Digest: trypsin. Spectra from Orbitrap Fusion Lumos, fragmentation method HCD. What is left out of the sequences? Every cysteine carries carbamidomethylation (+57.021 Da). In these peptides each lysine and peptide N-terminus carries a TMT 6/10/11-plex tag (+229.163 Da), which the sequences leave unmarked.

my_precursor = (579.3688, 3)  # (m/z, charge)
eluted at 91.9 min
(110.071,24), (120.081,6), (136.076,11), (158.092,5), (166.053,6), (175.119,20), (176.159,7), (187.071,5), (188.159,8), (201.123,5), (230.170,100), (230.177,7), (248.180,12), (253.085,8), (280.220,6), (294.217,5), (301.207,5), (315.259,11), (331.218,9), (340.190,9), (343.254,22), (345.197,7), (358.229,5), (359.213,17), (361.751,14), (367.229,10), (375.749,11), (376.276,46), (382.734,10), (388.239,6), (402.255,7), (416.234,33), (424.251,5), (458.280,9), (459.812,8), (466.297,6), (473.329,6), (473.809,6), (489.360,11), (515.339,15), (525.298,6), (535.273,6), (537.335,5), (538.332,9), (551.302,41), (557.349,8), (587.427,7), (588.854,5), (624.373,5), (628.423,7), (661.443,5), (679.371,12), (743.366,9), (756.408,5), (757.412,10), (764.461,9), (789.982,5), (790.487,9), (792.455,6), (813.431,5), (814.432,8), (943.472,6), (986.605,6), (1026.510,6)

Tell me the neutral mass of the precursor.
It comes to 1735.085 Da, via (m/z − 1.00728) × 3.

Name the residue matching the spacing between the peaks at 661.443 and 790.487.
Gap of 129.044 observed, consistent with residue mass 129.043 for glutamate (E).

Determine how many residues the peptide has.
Number of residues: 9.

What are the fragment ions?
cleaved tag	230.170
y1	376.276
imm. Y	136.076
b2^2+	375.749
y2	489.360
b5^2+	538.332
y5	790.487
b1	587.427
y7	986.605
b4^2+	473.809
b1^2+	294.217
b6^2+	588.854
b7^2+	624.373
y4	661.443

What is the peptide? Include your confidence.
KYPVETALK [99%]

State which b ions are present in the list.
b1, b2, b4, b5, b6 and b7.

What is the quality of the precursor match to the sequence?
Calculated m/z: 579.3690; error: -0.4 ppm.

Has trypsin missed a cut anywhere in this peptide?
1 found, after K1.